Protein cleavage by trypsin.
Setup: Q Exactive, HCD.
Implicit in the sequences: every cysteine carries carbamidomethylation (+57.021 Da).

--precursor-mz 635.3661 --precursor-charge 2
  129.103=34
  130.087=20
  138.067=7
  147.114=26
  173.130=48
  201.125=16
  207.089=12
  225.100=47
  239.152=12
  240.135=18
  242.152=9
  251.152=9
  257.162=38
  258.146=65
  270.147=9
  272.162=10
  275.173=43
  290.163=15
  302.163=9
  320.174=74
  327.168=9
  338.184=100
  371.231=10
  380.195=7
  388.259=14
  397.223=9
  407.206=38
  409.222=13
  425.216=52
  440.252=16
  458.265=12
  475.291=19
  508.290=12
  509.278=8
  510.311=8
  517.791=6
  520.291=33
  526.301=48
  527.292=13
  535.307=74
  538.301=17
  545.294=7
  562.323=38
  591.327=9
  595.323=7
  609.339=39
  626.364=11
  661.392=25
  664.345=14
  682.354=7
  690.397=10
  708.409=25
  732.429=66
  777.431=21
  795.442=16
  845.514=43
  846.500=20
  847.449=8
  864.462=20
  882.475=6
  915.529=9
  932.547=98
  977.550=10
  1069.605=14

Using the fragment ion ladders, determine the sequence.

Precursor m/z = 635.3661, charge = 2+, neutral mass = 1268.718 Da.

Take water plus a proton (19.018) as the start and read the y series from the C-terminus:
y1 147.114: +128.096 = K
y2 275.173: +128.059 = Q
y3 388.259: +113.086 = L/I
y4 475.291: +87.032 = S
y5 562.323: +87.032 = S
y6 661.392: +99.069 = V
y7 732.429: +71.037 = A
y8 845.514: +113.085 = L/I
y9 932.547: +87.033 = S
y10 1069.605: +137.058 = H
From the last y ion to the intact peptide (MH+): 200.12 = a gap that could be L/I + S, or T + V

The b ladder begins at 1.007 (a proton) and is read from the N-terminus:
b2 201.125: +200.118 = a gap that could be L/I + S, or T + V
b3 338.184: +137.059 = H
b4 425.216: +87.032 = S
b5 538.301: +113.085 = L/I
b6 609.339: +71.038 = A
b7 708.409: +99.070 = V
b8 795.442: +87.033 = S
b9 882.475: +87.033 = S
What is left from the last b ion to MH+ less water: 369.24 = an unread stretch

The steps fix <200.118>HSLAVSSLQK, where a mass stands for residues that they leave open. Leu and Ile weigh the same, so both are written L.

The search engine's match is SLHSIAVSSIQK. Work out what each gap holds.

- SL: calculated 200.116, observed 200.118
Whole peptide: calculated 1268.709 Da, measured 1268.718.

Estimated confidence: very strong
Peak assignments:
129.103 → y1-H2O+
130.087 → y1-NH3+
147.114 → y1+
173.130 → a2+
201.125 → b2+
207.089 → HS-H2O internal
225.100 → HS internal
242.152 → IQ internal
251.152 → LH internal
257.162 → y2-H2O+
258.146 → y2-NH3+
272.162 → SIA internal
275.173 → y2+
320.174 → b3-H2O+
338.184 → b3+
371.231 → y3-NH3+
388.259 → y3+
397.223 → a4+
407.206 → b4-H2O+
409.222 → HSIA internal
425.216 → b4+
458.265 → y4-NH3+
475.291 → y4+
520.291 → b5-H2O+
526.301 → y10-H2O++
535.307 → y10++
538.301 → b5+
545.294 → y5-NH3+
562.323 → y5+
591.327 → b6-H2O+
609.339 → b6+
626.364 → precursor-H2O++
661.392 → y6+
690.397 → b7-H2O+
708.409 → b7+
732.429 → y7+
777.431 → b8-H2O+
795.442 → b8+
845.514 → y8+
864.462 → b9-H2O+
882.475 → b9+
932.547 → y9+
977.550 → b10-H2O+
1069.605 → y10+